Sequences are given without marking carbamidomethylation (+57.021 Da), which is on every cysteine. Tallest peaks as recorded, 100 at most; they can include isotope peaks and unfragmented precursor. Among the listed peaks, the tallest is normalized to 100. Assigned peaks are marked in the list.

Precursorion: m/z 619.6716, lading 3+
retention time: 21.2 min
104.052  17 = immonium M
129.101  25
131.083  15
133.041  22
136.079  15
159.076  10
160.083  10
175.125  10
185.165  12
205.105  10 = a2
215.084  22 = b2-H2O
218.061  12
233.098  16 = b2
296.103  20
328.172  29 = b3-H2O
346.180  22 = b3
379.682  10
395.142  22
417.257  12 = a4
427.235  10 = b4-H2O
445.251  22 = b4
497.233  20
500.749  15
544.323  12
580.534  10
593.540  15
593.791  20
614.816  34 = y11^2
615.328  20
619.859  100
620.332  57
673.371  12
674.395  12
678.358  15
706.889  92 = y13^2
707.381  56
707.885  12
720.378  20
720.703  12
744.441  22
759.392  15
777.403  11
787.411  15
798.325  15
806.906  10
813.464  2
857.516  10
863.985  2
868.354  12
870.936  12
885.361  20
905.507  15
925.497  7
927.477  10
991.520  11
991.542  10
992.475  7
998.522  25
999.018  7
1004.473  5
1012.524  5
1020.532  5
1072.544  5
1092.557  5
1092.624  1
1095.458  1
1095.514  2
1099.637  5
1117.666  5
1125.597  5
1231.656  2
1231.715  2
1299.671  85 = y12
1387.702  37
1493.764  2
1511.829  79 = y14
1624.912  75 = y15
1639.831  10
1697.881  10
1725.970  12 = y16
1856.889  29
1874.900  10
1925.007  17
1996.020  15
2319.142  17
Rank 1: MTIVLAGQDAVVEQARR
Estimated probability: 0.90
Other candidates: none found
PTMs: none
Measured neutral mass: 1855.993 Da

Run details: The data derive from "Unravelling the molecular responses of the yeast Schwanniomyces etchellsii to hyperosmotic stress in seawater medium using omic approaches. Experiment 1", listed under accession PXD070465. Recorded for this sample: organism: Schwanniomyces etchellsii; strain: CECT 11406; material: yeast cells. The peptides result from digestion with trypsin. Acquisition was done on TripleTOF 6600+.